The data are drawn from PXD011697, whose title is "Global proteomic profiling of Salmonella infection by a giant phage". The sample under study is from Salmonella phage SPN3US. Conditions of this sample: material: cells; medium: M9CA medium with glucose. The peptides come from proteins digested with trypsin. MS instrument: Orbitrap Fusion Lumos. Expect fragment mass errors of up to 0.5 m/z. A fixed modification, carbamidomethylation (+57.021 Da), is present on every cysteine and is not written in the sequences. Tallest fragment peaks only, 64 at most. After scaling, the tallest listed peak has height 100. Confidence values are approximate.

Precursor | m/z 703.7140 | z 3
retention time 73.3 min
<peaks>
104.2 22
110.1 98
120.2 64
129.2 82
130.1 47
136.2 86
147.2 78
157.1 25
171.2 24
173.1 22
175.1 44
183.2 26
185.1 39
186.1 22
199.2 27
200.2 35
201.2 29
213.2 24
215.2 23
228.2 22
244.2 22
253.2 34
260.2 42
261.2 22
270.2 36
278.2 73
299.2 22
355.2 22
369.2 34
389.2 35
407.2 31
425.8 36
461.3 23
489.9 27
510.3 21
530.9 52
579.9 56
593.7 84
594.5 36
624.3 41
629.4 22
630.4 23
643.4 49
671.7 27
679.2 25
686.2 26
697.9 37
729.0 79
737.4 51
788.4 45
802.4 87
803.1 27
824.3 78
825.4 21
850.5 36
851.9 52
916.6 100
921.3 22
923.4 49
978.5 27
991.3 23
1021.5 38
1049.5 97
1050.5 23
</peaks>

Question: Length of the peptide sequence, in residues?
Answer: Peptide length = 20 residues.

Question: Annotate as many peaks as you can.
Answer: y1 147.2, y2 278.2, y3 407.2, y7 824.3, y8 923.4, y9²⁺ 530.9, y12²⁺ 630.4, b2 270.2, b6 624.3, b7 737.4, b7²⁺ 369.2, b8 850.5, b8²⁺ 425.8, b9²⁺ 461.3, b10 978.5, b10²⁺ 489.9, b11 1049.5, b12²⁺ 593.7, b13²⁺ 643.4, b14²⁺ 671.7, b15²⁺ 729.0, b16²⁺ 802.4, b17²⁺ 851.9, b18²⁺ 916.6, precursor-H2O³⁺ 697.9, imm(M) 104.2, imm(H) 110.1, imm(F) 120.2, y7 13C 825.4, b11 13C 1050.5

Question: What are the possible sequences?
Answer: LRPGAELLAGAHVGNFVEMK (99%)

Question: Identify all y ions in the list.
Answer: y1, y2, y3, y7, y8, y9 and y12.

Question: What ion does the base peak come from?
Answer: mz=916.6; ion=b18²⁺; description=the first 18 residues (LRPGAELLAGAHVGNFVE), charge 2+

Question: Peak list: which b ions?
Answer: b2, b6, b7, b8, b9, b10, b11, b12, b13, b14, b15, b16, b17 and b18.